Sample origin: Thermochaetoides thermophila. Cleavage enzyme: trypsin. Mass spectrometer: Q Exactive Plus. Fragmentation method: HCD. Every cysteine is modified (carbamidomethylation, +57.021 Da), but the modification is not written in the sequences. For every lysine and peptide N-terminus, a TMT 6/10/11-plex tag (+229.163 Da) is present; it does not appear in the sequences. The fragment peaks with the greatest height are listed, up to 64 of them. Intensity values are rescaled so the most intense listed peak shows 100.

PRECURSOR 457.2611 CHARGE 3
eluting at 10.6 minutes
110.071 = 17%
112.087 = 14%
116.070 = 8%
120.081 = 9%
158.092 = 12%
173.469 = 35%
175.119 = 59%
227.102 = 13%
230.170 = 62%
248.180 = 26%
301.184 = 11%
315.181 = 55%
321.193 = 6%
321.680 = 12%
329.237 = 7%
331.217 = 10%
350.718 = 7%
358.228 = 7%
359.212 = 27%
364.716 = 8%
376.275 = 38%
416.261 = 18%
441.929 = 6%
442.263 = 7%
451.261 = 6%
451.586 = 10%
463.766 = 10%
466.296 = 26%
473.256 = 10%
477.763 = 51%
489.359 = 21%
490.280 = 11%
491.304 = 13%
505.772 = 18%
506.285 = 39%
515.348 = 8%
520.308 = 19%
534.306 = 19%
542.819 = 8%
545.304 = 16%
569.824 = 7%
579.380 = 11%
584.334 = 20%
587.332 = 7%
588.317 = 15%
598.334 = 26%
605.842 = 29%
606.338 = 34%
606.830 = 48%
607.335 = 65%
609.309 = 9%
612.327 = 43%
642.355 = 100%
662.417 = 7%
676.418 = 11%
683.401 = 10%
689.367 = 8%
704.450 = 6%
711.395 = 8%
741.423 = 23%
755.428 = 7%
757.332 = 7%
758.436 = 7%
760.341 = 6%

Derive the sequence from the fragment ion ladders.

Given a precursor m/z of 457.2611 and a charge of 3+, the neutral mass equals 1368.761 Da.

Starting from water plus a proton (19.018), the y series reads from the C-terminus:
y1 175.119: +156.101 = R
y3 416.261: +241.142 = a mass that would fit L/I + Q
y4 545.304: +129.043 = E
y5 642.355: +97.051 = P
y6 741.423: +99.068 = V
Intact peptide (MH+) less the final y ion: 628.35 = an unresolved gap

Start at 1.007 (a proton) and follow the b series from the N-terminus:
b1 359.212: +358.205 = E with the terminal +229.16
b2 473.256: +114.044 = N

Joining the ladders at b 473.256 and y 741.423: 156.10 = R

Putting the steps together: ENRVPE<241.142>R. This is not a full sequence.

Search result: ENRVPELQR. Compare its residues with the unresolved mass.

241.142 = LQ (calculated 241.143)
Calculated mass 1368.768 Da; observed 1368.761 Da.

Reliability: 99%
Labelled peaks: 175.12 y1, 416.26 y3, 545.30 y4, 642.36 y5, 321.68 y5^2+, 741.42 y6, 506.29 y8^2+, 359.21 b1, 473.26 b2, 315.18 b3^2+, 364.72 b4^2+, 477.76 b6^2+, 534.31 b7^2+, 598.33 b8^2+, 158.09 y1-NH3, 612.33 b3-NH3, 711.40 b4-NH3, 331.22 a1, 451.26 parent-H2O^3+, 451.59 parent-NH3^3+, 227.10 int. PE, 112.09 R-NH3 immonium, 230.17 tag ion